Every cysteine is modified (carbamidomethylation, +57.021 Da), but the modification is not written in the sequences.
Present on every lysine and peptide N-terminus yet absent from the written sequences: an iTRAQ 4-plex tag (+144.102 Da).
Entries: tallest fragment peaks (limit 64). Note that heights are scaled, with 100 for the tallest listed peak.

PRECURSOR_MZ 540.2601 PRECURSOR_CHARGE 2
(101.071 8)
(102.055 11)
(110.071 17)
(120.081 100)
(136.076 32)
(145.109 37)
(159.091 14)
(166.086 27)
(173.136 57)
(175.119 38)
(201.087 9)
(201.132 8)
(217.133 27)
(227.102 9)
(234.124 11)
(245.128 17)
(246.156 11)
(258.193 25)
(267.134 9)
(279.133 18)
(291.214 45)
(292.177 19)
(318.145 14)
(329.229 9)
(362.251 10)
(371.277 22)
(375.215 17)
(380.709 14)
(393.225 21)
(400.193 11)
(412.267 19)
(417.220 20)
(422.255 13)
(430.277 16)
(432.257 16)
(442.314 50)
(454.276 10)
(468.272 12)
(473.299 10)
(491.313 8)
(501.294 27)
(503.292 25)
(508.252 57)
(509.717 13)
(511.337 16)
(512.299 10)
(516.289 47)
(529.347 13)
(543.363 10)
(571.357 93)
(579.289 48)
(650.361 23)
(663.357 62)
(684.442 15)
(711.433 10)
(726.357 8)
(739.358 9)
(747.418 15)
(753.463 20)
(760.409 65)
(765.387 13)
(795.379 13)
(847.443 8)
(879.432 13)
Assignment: TFDAFSTF
Estimated probability: 0.99
Modifications: only the fixed ones; Chemical formula: C49[13C]3H70N9[15N]O15; Precursor error: -3.4 ppm; Share of listed intensity explained: 24%; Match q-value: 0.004; Peptide ends: one end was not made by the enzyme; Residues the ladder does not order: none
Peak identities: 120.081: F immonium, 508.252: b3+, 579.289: b4+, 145.109: intact tag, 166.086: y1+, 393.225: b2+, 375.215: b2-H2O+, 795.379: b6-H2O+, 246.156: b1+, 267.134: y2+, 726.357: b5+

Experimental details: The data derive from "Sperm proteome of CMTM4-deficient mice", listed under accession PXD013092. Species sampled: Mus musculus. Sample conditions: material: sperm; itraq mix: Cmtm4 knockout and wild type. The protease here was trypsin. MS instrument: Q Exactive.